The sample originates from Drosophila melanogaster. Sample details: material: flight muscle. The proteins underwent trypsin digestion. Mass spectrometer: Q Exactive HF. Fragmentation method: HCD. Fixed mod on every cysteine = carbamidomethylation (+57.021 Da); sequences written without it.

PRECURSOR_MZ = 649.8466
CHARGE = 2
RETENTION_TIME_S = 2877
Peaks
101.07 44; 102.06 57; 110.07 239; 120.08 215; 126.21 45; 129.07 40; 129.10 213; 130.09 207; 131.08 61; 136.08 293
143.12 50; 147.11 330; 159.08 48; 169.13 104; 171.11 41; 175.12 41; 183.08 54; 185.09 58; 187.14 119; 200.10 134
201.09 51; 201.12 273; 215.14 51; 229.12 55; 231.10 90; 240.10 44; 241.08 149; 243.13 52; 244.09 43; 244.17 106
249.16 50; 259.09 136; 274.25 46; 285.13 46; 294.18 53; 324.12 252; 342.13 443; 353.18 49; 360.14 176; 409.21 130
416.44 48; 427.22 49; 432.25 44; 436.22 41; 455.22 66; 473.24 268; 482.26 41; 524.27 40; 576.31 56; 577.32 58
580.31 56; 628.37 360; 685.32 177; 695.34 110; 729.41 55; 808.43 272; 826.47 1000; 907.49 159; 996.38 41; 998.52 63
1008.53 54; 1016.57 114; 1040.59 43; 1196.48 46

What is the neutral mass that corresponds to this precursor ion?
1297.679 Da, where the mass equals 2 times (m/z − 1.00728).

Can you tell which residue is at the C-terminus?
Lysine (K).

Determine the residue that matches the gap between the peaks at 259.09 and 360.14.
They sit 101.05 apart, and that matches threonine (T) (residue mass 101.05).

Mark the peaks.
147.11: y1; 432.25: y4; 628.37: y6; 729.41: y7; 826.47: y8; 1040.59: y10; 259.09: b2; 360.14: b3; 129.10: y1-H2O; 130.09: y1-NH3; 241.08: b2-H2O; 342.13: b3-H2O; 455.22: b4-H2O; 102.06: a1; 231.10: a2; 187.14: internal TI-CO; 201.12: internal VE-CO; 215.14: internal TI; 229.12: internal VE; 427.22: internal TPVE; 482.26: internal PVEGV; 524.27: internal PTPVE

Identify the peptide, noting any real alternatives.
* EETIPTPVEGVK: very strong, 99%

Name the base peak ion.
What appears at m/z 826.47 is y8, namely the last 8 residues (PTPVEGVK), charge 1+.

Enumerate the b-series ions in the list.
b2 and b3.

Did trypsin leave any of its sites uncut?
Zero missed sites.

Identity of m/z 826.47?
The peak at m/z 826.47 is assigned to y8, which represents the last 8 residues (PTPVEGVK), charge 1+.